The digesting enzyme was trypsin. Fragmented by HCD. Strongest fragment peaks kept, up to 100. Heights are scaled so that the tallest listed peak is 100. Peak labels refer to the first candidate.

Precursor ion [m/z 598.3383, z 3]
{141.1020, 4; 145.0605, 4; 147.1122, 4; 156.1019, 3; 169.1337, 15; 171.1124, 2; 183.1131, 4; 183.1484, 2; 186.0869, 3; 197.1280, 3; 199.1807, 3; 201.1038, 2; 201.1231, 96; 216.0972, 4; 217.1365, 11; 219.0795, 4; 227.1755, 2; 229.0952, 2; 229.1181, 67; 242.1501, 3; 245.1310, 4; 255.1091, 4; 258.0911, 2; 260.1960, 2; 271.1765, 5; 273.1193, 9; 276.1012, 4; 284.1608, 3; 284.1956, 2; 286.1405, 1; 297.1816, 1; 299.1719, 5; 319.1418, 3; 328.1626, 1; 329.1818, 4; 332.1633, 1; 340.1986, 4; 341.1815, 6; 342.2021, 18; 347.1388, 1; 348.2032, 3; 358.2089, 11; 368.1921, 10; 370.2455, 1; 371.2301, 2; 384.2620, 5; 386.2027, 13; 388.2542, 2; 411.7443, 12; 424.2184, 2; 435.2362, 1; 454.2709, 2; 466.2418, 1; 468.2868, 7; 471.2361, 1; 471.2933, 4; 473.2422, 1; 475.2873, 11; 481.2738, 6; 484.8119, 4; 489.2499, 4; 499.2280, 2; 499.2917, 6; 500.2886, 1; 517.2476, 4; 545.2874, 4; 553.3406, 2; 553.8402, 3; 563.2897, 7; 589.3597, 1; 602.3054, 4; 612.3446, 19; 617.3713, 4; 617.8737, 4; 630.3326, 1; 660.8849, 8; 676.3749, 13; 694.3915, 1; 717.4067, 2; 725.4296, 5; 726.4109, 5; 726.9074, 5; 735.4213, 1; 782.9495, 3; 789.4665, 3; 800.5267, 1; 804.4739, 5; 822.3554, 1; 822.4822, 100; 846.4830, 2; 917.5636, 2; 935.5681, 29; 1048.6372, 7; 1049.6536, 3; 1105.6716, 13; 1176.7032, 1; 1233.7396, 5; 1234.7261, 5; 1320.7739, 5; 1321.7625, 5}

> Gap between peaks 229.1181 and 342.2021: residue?
The gap is 113.0840, which matches leucine or isoleucine (L/I), residue mass 113.0841.

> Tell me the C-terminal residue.
Lysine, K.

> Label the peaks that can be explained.
ion	m/z
y(1) +K	147.1122
y(2) +L	260.1960
y(3) +Q	388.2542
y(4) +S	475.2873
y(5) +H	612.3446
y(6) +L	725.4296
y(7) +P	822.4822
y(7)^2	411.7443
y(8) +L	935.5681
y(8)^2	468.2868
y(9) +L	1048.6372
y(10) +G	1105.6716
y(10)^2	553.3406
y(11) +A	1176.7032
y(12) +G	1233.7396
y(12)^2	617.3713
y(13) +S	1320.7739
y(13)^2	660.8849
y(14)^2 +M	726.4109
y(15)^2 +L	782.9495
b(2) +DL	229.1181
b(3) +L	342.2021
b(4) +M	473.2422
y(3)-H2O	370.2455
y(3)-NH3	371.2301
y(7)-H2O	804.4739
y(8)-H2O	917.5636
y(14)-H2O^2	717.4067
a(2)	201.1231
int SG	145.0605
int GL	171.1124
int GAG	186.0869
int LL-CO	199.1807
int SQ	216.0972
int LM-CO	217.1365
int MS	219.0795
int LL	227.1755
int QL	242.1501
int LM	245.1310
int MSG-H2O	258.0911
int SGAG	273.1193
int MSG	276.1012
int GLL	284.1956
int GAGL	299.1719
int SQL	329.1818
int LMS	332.1633
int MSGA	347.1388
int PLH	348.2032
int PLHS	435.2362
int LHSQ	466.2418
int PLHSQ	563.2897
int PLHSQL	676.3749
y(12)^2 iso1	617.8737
y(14)^2 iso1	726.9074

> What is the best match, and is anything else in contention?
  DLLMSGAGLLPLHSQLK - 0.99